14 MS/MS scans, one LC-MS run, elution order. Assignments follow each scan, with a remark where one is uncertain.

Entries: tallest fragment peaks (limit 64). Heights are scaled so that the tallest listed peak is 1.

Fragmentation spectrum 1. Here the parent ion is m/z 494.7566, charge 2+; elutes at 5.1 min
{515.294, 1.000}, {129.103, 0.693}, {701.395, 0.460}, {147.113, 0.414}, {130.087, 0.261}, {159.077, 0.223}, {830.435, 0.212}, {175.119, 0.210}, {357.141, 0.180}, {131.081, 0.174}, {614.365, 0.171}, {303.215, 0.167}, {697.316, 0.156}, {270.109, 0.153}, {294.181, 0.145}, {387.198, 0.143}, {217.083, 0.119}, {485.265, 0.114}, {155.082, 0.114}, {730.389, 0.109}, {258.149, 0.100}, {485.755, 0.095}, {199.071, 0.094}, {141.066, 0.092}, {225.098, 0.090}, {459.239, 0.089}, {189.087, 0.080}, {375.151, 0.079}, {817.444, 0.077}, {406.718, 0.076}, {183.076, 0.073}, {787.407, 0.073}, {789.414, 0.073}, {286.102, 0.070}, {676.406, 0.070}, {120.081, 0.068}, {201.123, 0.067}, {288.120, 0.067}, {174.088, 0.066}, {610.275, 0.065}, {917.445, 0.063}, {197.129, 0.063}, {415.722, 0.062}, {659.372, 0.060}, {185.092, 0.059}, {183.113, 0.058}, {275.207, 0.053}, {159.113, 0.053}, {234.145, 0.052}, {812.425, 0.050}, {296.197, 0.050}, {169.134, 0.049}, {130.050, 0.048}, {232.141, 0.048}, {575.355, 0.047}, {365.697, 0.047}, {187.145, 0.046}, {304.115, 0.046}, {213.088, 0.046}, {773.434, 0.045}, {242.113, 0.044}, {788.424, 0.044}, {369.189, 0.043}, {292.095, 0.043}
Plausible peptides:
#1 ASESVPDRK [0.99]
Assignments: [(129.103, "y1-H2O"), (130.087, "y1-NH3"), (131.081, "a2"), (141.066, "b2-H2O"), (147.113, "y1"), (159.077, "b2"), (169.134, "int(VP-CO)"), (185.092, "int(PD-CO)"), (189.087, "int(SE-CO)"), (197.129, "int(VP)"), (199.071, "int(SE-H2O)"), (213.088, "int(PD)"), (217.083, "int(SE)"), (258.149, "y4²⁺"), (270.109, "b3-H2O"), (286.102, "int(SES-H2O)"), (288.120, "b3"), (303.215, "y2"), (304.115, "int(SES)"), (357.141, "b4-H2O"), (369.189, "int(PDR)"), (375.151, "b4"), (406.718, "y7-H2O²⁺"), (415.722, "y7²⁺"), (459.239, "y8²⁺"), (485.755, "parent-H2O²⁺"), (515.294, "y4"), (614.365, "y5"), (701.395, "y6"), (812.425, "y7-H2O"), (830.435, "y7")]

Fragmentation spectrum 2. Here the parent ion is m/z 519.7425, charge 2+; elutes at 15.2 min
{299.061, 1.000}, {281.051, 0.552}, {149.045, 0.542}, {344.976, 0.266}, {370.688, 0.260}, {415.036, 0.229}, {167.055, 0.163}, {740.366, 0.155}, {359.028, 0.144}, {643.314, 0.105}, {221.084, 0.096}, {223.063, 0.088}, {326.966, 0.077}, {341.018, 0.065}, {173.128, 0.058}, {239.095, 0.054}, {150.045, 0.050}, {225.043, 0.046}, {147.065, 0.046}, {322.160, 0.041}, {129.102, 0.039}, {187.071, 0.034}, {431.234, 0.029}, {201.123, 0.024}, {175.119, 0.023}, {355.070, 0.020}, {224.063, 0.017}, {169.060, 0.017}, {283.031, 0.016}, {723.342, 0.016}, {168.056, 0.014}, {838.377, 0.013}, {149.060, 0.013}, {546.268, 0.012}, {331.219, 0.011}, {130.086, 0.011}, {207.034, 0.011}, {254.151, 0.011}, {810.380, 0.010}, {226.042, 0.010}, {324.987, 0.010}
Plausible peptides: unknown

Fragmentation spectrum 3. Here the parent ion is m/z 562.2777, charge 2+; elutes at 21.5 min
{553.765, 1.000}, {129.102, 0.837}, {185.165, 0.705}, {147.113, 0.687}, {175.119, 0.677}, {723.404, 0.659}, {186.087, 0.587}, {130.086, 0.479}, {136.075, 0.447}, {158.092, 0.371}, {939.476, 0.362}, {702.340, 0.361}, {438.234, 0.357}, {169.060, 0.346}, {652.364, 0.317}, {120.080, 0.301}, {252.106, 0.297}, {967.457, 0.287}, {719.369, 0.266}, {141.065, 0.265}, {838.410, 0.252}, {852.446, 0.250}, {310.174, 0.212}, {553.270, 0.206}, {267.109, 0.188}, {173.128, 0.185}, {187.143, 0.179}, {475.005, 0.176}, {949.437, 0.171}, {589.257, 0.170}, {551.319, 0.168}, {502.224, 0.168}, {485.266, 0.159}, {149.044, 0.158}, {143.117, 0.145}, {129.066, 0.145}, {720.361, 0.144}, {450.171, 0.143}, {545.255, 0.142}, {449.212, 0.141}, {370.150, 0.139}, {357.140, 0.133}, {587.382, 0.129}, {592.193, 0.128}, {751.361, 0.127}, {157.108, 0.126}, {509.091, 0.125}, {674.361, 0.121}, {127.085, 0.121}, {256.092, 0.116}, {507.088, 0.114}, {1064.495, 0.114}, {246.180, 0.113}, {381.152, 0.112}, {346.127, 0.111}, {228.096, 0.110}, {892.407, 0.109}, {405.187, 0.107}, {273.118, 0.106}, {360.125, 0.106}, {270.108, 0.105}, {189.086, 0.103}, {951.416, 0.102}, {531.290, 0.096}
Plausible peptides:
#1 RESESLW(kyn)GR [0.90]
Assignments: [(157.108, "y1-H2O"), (158.092, "y1-NH3"), (175.119, "y1"), (346.127, "int(ESE)"), (405.187, "y3-NH3"), (502.224, "b4"), (553.270, "parent-H2O²⁺"), (553.765, "parent-NH3²⁺"), (589.257, "b5"), (702.340, "b6"), (838.410, "y7"), (892.407, "b7"), (949.437, "b8"), (967.457, "y8")]

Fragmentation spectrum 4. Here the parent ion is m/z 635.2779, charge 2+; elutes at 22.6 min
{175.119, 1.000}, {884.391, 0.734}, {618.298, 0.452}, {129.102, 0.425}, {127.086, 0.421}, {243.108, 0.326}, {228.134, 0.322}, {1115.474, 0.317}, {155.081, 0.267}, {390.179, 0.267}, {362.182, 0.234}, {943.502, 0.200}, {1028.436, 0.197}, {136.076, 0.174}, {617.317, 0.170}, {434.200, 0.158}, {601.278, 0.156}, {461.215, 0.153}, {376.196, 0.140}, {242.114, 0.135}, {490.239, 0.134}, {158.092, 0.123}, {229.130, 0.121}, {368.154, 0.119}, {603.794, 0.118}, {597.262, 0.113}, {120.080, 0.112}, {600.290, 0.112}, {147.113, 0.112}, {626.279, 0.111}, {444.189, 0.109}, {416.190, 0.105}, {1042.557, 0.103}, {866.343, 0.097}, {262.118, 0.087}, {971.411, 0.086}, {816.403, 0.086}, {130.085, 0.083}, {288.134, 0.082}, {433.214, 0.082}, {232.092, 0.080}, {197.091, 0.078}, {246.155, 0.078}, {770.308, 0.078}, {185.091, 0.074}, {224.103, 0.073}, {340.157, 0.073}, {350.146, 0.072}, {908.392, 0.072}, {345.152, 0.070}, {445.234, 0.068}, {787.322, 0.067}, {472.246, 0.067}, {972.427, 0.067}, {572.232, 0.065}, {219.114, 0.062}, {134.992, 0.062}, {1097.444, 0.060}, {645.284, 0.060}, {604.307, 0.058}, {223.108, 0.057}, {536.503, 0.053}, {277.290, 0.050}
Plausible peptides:
#1 GPSGSPW(kyn)YGSDR [0.90]
Assignments: [(127.086, "a2"), (136.076, "immonium Y"), (155.081, "b2"), (158.092, "y1-NH3"), (175.119, "y1"), (185.091, "int(PS)"), (224.103, "b3-H2O"), (232.092, "int(SGS)"), (242.114, "b3"), (288.134, "int(PW(kyn))"), (368.154, "b5-H2O"), (416.190, "y4-H2O"), (434.200, "y4"), (597.262, "y5"), (626.279, "parent-H2O²⁺"), (770.308, "y6-NH3"), (884.391, "y7"), (971.411, "y8"), (1028.436, "y9"), (1115.474, "y10")]

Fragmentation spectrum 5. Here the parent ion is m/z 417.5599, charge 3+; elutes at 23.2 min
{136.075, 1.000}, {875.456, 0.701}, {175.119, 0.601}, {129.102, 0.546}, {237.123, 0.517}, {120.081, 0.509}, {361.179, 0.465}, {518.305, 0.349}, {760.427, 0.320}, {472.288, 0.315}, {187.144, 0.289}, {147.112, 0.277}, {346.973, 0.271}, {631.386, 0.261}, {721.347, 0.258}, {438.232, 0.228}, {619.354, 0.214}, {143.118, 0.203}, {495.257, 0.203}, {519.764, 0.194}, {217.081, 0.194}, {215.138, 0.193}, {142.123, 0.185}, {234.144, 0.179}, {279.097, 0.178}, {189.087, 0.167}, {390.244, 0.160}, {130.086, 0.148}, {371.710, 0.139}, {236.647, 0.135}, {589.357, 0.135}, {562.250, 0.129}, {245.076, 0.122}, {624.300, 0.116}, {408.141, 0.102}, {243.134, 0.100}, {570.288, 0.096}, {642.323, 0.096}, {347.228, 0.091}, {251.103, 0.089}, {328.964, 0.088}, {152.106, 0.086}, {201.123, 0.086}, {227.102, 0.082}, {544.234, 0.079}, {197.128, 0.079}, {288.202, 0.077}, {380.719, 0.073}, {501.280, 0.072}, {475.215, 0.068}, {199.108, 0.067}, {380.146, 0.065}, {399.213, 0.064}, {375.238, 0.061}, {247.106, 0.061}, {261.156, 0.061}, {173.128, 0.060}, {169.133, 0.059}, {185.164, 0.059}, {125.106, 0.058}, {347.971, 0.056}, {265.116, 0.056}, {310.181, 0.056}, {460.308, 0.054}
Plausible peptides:
#1 KGSSDSVELLSK via the M+1 peak [0.90]
Assignments: [(129.102, "y1-H2O"), (130.086, "y1-NH3"), (147.112, "y1"), (234.144, "y2"), (347.228, "y3"), (460.308, "y4"), (475.215, "b5"), (544.234, "b6-H2O"), (562.250, "b6"), (589.357, "y5")]

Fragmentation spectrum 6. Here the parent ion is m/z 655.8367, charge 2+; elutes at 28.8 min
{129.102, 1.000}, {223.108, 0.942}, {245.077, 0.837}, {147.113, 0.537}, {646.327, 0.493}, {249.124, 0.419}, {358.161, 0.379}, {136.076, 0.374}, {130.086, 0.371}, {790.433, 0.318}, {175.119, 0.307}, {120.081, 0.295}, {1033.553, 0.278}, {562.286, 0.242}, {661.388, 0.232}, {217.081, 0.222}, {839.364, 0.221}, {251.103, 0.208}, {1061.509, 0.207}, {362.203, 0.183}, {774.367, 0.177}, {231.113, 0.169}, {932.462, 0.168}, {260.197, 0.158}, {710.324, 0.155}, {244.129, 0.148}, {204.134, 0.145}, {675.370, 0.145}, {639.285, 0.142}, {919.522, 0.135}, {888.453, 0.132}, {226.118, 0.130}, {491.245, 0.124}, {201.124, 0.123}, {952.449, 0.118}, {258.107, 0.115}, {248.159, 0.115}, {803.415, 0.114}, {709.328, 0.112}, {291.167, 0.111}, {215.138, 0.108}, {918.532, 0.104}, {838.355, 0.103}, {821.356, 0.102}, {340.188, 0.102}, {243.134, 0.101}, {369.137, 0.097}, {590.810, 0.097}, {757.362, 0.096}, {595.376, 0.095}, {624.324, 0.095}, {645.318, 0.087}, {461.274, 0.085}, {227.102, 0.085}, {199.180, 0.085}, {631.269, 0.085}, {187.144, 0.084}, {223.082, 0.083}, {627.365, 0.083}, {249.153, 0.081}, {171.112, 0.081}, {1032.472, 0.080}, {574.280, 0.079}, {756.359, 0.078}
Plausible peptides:
#1 EFDKESINSLK via the M+1 peak [0.99]
Assignments: [(120.081, "immonium F"), (129.102, "y1-H2O"), (130.086, "y1-NH3"), (147.113, "y1"), (249.124, "a2"), (260.197, "y2"), (461.274, "y4"), (590.810, "y10²⁺"), (631.269, "b5-H2O"), (646.327, "parent-H2O²⁺"), (661.388, "y6"), (790.433, "y7"), (918.532, "y8"), (1032.472, "b9-H2O"), (1033.553, "y9")]

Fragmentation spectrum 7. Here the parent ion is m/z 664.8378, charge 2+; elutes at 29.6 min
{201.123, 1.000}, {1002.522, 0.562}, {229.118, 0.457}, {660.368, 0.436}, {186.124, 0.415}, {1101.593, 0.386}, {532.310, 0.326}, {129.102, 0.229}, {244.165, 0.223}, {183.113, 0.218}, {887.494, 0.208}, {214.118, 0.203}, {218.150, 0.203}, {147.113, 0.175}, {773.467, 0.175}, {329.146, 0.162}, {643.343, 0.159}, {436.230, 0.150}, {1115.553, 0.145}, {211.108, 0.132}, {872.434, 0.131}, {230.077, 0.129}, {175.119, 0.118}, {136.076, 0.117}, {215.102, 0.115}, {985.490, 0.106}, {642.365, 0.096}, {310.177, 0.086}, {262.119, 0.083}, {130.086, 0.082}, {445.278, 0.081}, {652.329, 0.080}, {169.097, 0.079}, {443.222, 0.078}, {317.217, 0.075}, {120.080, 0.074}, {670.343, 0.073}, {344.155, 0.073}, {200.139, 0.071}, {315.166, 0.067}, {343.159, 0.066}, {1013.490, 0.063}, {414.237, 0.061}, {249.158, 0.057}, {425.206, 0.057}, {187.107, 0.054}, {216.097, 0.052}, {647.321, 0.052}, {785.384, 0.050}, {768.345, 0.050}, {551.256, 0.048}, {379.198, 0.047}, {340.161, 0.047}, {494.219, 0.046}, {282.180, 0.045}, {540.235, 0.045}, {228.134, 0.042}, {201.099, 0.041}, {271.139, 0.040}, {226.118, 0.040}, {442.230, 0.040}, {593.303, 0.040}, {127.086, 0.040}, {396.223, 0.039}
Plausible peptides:
#1 NVGSVVAVDQ(deam)DPK [0.65]
#2 something unlisted [0.35]
Assignments: [(129.102, "y1-H2O"), (130.086, "y1-NH3"), (147.113, "y1"), (186.124, "a2"), (214.118, "b2"), (244.165, "y2"), (271.139, "b3"), (340.161, "b4-H2O"), (872.434, "y8"), (1115.553, "y11")]

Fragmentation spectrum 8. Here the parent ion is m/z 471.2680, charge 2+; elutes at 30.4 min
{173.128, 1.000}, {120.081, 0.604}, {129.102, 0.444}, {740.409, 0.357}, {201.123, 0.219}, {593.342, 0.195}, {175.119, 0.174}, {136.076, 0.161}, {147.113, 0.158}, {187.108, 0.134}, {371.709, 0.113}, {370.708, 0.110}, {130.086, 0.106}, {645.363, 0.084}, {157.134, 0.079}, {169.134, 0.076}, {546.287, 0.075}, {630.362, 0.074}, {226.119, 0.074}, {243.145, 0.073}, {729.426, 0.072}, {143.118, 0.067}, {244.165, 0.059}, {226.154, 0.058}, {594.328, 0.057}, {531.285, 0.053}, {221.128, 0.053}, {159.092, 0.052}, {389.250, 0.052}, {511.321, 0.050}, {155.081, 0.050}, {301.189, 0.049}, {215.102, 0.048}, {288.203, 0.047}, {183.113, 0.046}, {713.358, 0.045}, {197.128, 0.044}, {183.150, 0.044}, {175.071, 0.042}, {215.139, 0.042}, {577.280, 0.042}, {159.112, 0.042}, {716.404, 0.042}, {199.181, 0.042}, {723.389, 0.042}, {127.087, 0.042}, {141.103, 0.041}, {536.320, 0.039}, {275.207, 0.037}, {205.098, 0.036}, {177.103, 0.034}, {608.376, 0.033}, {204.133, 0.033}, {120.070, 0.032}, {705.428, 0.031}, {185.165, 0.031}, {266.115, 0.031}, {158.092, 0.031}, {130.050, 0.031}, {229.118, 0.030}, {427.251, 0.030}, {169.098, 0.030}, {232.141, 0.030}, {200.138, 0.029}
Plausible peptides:
#1 SLFGFNKK via the M+1 peak [0.98]
Assignments: [(120.081, "immonium F"), (129.102, "y1-H2O"), (130.086, "y1-NH3"), (147.113, "y1"), (173.128, "a2"), (177.103, "int(FG-CO)"), (183.113, "b2-H2O"), (201.123, "b2"), (205.098, "int(FG)"), (243.145, "int(NK)"), (275.207, "y2"), (370.708, "y6²⁺"), (389.250, "y3"), (427.251, "y7²⁺"), (536.320, "y4"), (593.342, "y5"), (723.389, "y6-NH3"), (740.409, "y6")]

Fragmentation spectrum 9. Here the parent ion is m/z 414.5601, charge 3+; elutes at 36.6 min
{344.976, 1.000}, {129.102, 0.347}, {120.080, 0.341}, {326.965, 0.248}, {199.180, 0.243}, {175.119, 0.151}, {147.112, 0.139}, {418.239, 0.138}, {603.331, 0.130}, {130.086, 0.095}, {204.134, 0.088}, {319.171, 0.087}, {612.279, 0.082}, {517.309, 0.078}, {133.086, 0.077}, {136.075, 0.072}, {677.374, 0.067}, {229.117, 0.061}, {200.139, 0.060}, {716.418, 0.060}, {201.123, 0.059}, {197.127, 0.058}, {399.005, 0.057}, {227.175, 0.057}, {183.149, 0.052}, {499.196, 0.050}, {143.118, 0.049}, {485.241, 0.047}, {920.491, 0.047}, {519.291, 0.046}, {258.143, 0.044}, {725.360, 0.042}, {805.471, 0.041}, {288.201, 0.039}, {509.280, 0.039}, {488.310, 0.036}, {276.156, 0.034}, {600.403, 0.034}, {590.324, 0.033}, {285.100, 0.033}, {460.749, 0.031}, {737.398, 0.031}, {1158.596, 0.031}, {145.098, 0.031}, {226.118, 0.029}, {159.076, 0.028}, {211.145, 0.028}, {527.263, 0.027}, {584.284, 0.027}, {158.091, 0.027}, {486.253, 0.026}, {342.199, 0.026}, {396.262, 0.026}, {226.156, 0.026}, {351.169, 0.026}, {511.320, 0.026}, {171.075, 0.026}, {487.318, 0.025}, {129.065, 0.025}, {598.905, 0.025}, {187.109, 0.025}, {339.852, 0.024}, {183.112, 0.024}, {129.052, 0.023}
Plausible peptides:
#1 M(ox)HVDLLVVGSR [0.85]
#2 something unlisted [0.15]
Assignments: [(158.091, "y1-NH3"), (175.119, "y1"), (285.100, "b2"), (319.171, "y3"), (418.239, "y4"), (499.196, "b4"), (517.309, "y5"), (584.284, "a5"), (612.279, "b5"), (725.360, "b6")]

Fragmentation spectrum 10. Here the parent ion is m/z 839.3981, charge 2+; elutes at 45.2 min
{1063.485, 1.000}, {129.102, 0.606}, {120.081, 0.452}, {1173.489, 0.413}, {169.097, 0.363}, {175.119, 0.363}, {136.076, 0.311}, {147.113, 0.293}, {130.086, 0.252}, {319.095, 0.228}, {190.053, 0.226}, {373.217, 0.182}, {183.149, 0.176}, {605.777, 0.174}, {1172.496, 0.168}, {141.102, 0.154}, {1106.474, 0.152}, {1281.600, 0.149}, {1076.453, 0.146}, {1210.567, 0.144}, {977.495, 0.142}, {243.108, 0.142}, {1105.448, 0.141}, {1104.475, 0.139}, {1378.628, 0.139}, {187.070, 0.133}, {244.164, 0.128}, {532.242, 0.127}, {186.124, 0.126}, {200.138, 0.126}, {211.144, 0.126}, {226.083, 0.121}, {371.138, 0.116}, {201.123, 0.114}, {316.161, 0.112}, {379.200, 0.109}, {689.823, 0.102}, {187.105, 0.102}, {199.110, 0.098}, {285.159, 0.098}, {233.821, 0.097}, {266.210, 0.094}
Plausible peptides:
#1 EGLPAFPM(diox)GNIDQTR [0.40]
#2 something unlisted [0.60]
Assignments: [(120.081, "immonium F"), (175.119, "y1"), (187.070, "b2"), (379.200, "b4-H2O"), (532.242, "y9²⁺"), (605.777, "y10²⁺"), (689.823, "y12²⁺"), (1063.485, "y9"), (1210.567, "y10"), (1281.600, "y11"), (1378.628, "y12")]

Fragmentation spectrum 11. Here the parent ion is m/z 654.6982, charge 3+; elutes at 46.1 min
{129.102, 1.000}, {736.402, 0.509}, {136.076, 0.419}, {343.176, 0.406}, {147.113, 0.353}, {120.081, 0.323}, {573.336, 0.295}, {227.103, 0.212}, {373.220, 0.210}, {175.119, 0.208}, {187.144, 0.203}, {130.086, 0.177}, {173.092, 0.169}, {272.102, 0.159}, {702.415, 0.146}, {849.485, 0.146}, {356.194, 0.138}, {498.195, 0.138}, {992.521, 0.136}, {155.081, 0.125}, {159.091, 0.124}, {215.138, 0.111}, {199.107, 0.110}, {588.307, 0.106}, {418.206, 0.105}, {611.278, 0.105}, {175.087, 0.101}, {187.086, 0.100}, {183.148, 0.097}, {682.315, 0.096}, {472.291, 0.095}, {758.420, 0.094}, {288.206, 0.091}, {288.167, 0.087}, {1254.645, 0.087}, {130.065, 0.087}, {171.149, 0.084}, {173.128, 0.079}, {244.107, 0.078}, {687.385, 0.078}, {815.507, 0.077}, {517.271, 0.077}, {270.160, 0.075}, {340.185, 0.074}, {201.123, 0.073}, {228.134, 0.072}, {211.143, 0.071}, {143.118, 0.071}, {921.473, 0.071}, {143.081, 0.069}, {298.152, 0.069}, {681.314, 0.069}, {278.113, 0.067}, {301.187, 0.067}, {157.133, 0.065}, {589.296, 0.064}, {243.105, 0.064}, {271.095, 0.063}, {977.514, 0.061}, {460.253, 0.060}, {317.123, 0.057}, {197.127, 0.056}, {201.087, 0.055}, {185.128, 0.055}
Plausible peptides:
#1 VKNW(ox)ITINQLYTVPTR [0.35]
#2 something unlisted [0.65]
Assignments: [(136.076, "immonium Y"), (159.091, "immonium W"), (175.119, "y1"), (211.143, "b2-NH3"), (228.134, "y4-NH3²⁺"), (356.194, "y3-NH3"), (373.220, "y3"), (472.291, "y4"), (573.336, "y5"), (736.402, "y6"), (758.420, "b6"), (849.485, "y7")]

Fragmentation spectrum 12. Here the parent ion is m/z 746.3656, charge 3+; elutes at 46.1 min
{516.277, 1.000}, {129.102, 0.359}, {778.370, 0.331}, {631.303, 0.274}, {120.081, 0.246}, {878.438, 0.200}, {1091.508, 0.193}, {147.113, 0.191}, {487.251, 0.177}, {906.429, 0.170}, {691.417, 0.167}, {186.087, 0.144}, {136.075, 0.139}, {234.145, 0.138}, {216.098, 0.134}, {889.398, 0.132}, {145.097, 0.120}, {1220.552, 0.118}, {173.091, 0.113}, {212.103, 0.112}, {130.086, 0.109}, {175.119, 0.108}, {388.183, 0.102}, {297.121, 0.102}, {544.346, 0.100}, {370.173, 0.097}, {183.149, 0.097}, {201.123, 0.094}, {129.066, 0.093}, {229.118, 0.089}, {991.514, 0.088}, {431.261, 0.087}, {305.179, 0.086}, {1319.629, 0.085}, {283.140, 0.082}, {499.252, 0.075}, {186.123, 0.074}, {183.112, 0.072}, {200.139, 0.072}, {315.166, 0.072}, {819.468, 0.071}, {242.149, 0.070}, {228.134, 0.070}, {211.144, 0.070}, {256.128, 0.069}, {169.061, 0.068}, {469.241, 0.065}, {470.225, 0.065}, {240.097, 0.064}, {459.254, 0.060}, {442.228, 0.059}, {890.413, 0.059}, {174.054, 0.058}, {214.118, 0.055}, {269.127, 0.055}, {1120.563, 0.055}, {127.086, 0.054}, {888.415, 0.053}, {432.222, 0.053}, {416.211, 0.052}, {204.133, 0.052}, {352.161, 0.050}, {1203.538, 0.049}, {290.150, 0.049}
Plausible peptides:
#1 ATTNVW(kyn)LQVEGQQFDPNASK [0.85]
#2 something unlisted [0.15]
Assignments: [(120.081, "immonium F"), (129.102, "y1-H2O"), (130.086, "y1-NH3"), (145.097, "a2"), (147.113, "y1"), (173.091, "b2"), (186.087, "int(GQ)"), (186.123, "int(NV-CO)"), (200.139, "int(QV-CO)"), (201.123, "int(VE-CO)"), (212.103, "int(PN)"), (214.118, "int(NV)"), (216.098, "int(TN)"), (228.134, "int(QV)"), (229.118, "int(VE)"), (234.145, "y2"), (242.149, "int(LQ)"), (256.128, "b3-H2O"), (283.140, "int(PNA)"), (290.150, "int(VW(kyn))"), (305.179, "y3"), (315.166, "int(TNV)"), (370.173, "b4-H2O"), (388.183, "b4"), (416.211, "int(TTNV)"), (432.222, "int(W(kyn)LQ)"), (459.254, "a5"), (469.241, "b5-H2O"), (470.225, "b5-NH3"), (487.251, "b5"), (499.252, "y5-NH3"), (516.277, "y5"), (631.303, "y6"), (778.370, "y7"), (888.415, "y8-H2O"), (889.398, "y8-NH3"), (906.429, "y8"), (1091.508, "y10"), (1220.552, "y11"), (1319.629, "y12")]

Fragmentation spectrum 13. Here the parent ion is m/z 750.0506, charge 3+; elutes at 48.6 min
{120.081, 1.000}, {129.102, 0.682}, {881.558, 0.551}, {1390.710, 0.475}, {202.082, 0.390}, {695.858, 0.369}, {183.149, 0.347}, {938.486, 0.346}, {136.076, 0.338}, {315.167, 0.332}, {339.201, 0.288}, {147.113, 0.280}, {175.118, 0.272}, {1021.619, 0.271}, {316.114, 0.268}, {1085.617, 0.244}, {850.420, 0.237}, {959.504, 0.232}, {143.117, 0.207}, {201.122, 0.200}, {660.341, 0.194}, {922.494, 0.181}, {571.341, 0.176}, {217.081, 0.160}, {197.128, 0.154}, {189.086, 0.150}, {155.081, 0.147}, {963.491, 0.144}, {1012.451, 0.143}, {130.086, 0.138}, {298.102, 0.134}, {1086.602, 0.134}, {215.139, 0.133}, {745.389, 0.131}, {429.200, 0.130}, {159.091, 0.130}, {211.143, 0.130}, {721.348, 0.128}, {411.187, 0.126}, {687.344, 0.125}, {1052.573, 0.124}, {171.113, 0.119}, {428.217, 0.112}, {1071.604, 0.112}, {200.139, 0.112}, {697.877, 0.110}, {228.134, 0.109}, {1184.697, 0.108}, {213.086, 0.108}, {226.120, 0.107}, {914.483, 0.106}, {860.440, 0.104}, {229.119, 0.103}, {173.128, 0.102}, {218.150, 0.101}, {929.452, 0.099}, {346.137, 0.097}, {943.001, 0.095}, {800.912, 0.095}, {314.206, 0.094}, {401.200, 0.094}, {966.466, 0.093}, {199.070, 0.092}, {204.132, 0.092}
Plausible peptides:
#1 DTFGPIQVPSDKLW(kyn)GAQTQR [0.40]
#2 something unlisted [0.60]
Assignments: [(120.081, "immonium F"), (159.091, "immonium W"), (175.118, "y1"), (189.086, "a2"), (199.070, "b2-H2O"), (217.081, "b2"), (339.201, "int(PIQ)"), (346.137, "b3-H2O"), (660.341, "y6"), (687.344, "y12-NH3²⁺"), (695.858, "y12²⁺"), (745.389, "y13²⁺"), (800.912, "y14-NH3²⁺"), (850.420, "y7"), (914.483, "y16²⁺"), (943.001, "y17²⁺"), (963.491, "y8"), (1390.710, "y12")]

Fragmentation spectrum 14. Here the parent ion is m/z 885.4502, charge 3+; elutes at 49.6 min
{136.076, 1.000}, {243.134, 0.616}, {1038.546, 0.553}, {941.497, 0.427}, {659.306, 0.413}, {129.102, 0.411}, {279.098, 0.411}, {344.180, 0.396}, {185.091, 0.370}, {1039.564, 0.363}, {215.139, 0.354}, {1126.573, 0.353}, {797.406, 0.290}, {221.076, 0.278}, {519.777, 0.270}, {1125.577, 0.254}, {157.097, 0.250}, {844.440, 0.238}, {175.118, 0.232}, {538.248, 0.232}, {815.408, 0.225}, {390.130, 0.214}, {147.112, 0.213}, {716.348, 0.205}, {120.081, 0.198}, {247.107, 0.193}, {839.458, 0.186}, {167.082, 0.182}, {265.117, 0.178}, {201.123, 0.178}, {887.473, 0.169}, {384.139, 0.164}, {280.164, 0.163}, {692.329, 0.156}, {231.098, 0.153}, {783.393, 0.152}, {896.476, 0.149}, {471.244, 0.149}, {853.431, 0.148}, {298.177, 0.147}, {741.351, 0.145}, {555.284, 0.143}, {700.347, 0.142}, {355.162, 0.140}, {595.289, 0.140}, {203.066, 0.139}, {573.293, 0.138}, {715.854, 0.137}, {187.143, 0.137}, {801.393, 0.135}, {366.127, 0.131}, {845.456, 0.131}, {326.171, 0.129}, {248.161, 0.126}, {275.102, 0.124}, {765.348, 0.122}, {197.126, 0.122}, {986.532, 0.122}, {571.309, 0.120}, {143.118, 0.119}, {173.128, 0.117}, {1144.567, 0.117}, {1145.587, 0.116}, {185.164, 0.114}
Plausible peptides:
#1 PSLYDAYQHIELVSPPPAEAEVTK [0.90]
Assignments: [(129.102, "y1-H2O"), (136.076, "immonium Y"), (147.112, "y1"), (157.097, "a2"), (167.082, "b2-H2O"), (185.091, "b2"), (248.161, "y2"), (280.164, "b3-H2O"), (298.177, "b3"), (471.244, "y9²⁺"), (519.777, "y10²⁺"), (538.248, "b9²⁺"), (659.306, "b11²⁺"), (715.854, "b12²⁺"), (844.440, "y8"), (941.497, "y9"), (1038.546, "y10"), (1125.577, "y11"), (1126.573, "y11 iso1")]

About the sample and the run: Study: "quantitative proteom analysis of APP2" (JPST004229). organism=Arabidopsis thaliana. The study examines how Rubisco large subunit (RbcL) in Arabidopsis is processed at its N-terminus by chloroplast aminopeptidases (MetAP1C, AMPP2) and the acetyltransferase GNAT7. It asks how disrupting this pathway affects Rubisco assembly, stimulation and stability. This dataset is a quantitative proteome analysis related to AMPP2. The protein sample was treated with trypsin for digestion. Instrument: Orbitrap Exploris 480, HCD.